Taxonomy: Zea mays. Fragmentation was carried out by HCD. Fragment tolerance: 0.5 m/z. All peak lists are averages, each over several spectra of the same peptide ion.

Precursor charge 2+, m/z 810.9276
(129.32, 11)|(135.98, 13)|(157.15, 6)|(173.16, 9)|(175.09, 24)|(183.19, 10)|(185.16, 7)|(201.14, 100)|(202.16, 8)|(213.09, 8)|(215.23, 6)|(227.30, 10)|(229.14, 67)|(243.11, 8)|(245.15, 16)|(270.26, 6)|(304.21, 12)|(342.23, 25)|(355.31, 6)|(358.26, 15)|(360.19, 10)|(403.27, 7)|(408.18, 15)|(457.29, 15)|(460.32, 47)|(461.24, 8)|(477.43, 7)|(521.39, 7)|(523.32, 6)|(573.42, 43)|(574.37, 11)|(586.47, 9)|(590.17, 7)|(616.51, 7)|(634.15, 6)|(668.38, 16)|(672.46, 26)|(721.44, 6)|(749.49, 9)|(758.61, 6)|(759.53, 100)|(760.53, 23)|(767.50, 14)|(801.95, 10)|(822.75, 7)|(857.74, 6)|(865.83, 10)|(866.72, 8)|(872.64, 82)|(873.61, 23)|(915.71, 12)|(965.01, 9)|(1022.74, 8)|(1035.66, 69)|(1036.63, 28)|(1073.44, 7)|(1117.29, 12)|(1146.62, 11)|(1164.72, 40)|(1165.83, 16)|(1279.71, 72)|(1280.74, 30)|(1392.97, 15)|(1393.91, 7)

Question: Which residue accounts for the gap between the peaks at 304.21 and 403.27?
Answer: Difference 99.06, in line with valine (V) (residue mass 99.07).

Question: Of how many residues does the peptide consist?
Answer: The peptide is 14 residues long.

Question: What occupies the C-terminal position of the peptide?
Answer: The residue is arginine (R).

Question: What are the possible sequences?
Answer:
* DLLDEYLSVLGVER, 0.99

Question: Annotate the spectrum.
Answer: 175.09 [y1]; 304.21 [y2]; 403.27 [y3]; 460.32 [y4]; 573.42 [y5]; 672.46 [y6]; 759.53 [y7]; 872.64 [y8]; 1035.66 [y9]; 1164.72 [y10]; 1279.71 [y11]; 1392.97 [y12]; 229.14 [b2]; 342.23 [b3]; 457.29 [b4]; 586.47 [b5]; 749.49 [b6]; 157.15 [y1-H2O]; 1146.62 [y10-H2O]; 201.14 [a2]; 721.44 [a6]; 801.95 [parent-H2O^2]; 461.24 [y4+i]; 574.37 [y5+i]; 760.53 [y7+i]; 873.61 [y8+i]; 1036.63 [y9+i]; 1165.83 [y10+i]; 1280.74 [y11+i]; 1393.91 [y12+i]

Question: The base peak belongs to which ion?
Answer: At m/z 759.53 the ion is y7, which denotes the last 7 residues (SVLGVER), charge 1+.

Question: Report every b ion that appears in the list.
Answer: b2, b3, b4, b5 and b6.

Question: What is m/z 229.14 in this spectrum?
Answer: m/z 229.14 is assigned as b2, that is, the first 2 residues (DL), charge 1+.